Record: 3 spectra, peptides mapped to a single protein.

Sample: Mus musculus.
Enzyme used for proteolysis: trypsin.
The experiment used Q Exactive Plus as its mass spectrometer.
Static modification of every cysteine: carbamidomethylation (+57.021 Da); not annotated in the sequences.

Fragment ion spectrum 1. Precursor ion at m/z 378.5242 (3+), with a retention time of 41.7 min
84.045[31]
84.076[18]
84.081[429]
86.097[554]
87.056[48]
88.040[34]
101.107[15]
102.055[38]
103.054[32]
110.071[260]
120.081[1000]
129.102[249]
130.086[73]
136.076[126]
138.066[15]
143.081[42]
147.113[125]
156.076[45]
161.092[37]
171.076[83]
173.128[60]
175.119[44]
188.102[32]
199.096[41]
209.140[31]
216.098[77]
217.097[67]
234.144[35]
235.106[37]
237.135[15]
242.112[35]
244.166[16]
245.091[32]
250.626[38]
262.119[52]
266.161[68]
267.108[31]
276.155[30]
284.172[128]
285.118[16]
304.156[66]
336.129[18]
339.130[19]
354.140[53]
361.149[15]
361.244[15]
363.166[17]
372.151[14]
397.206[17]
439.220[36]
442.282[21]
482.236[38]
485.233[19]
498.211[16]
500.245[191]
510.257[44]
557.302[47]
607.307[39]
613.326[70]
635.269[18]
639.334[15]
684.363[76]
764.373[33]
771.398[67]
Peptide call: FNTSAISEHK
Estimated confidence: 99%
Peak labels:
120.081 → imm F
86.097 → imm L/I
84.081 → imm K-17
110.071 → imm H
129.102 → y1-18
500.245 → y4
284.172 → y2
147.113 → y1
216.098 → NT internal
684.363 → y6
130.086 → y1-17
613.326 → y5
266.161 → y2-18
771.398 → y7
354.140 → SEH internal
262.119 → b2
87.056 → imm N
482.236 → y4-18
102.055 → imm E
250.626 → y4^2
242.112 → y4-17^2
188.102 → NT-28 internal
245.091 → b2-17
267.108 → EH internal
84.045 → imm E-18
336.129 → SEH-18 internal
363.166 → b3
101.107 → imm K

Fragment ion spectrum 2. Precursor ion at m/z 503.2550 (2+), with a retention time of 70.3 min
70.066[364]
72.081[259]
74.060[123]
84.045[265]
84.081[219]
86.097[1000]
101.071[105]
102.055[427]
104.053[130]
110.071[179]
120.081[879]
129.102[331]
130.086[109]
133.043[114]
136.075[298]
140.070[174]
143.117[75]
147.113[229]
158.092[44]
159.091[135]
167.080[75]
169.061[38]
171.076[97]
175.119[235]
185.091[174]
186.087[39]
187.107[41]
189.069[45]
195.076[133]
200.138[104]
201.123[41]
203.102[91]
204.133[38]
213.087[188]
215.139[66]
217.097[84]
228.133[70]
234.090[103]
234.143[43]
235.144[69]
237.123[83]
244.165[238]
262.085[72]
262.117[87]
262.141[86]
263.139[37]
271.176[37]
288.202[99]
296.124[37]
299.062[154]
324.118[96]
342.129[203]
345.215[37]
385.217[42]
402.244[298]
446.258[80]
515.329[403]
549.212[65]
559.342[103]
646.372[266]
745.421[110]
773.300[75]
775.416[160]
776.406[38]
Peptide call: ETEMLNLR
Estimated confidence: 99%
Peak labels:
86.097 → imm L/I
102.055 → a1
515.329 → y4
402.244 → y3
646.372 → y5
84.045 → imm E-18
175.119 → y1
342.129 → b3-18
213.087 → b2-18
775.416 → y6
104.053 → imm M
74.060 → imm T
288.202 → y2
203.102 → a2
158.092 → y1-17
385.217 → y3-17
271.176 → y2-17

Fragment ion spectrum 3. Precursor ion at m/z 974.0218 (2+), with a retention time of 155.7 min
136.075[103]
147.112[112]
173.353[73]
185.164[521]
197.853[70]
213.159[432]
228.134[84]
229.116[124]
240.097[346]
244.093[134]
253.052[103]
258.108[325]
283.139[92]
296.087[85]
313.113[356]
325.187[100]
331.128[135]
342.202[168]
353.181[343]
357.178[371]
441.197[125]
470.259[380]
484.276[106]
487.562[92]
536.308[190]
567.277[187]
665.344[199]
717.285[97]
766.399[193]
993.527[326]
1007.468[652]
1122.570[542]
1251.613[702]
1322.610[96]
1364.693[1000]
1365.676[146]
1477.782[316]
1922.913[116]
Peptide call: IVEQLLEENITEEFLK
Estimated confidence: 99%
Peak labels:
1364.693 → y11
1251.613 → y10
1122.570 → y9
185.164 → a2
213.159 → b2
470.259 → b4
357.178 → VEQ internal
240.097 → EQ-18 internal
993.527 → y8
258.108 → EQ internal
1477.782 → y12
665.344 → y5
766.399 → y6
536.308 → y4
342.202 → b3
244.093 → EN internal
229.116 → VE internal
147.112 → y1
484.276 → EQLL internal
228.134 → NI internal

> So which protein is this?
Putative RNA polymerase II subunit B1 CTD phosphatase Rpap2 (Rpap2, Q8VC34).

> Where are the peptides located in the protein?
IVEQLLEENITEEFLK (61-76), FNTSAISEHK (309-318), ETEMLNLR (456-463).

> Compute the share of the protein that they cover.
A total of 34 of 614 residues (6%).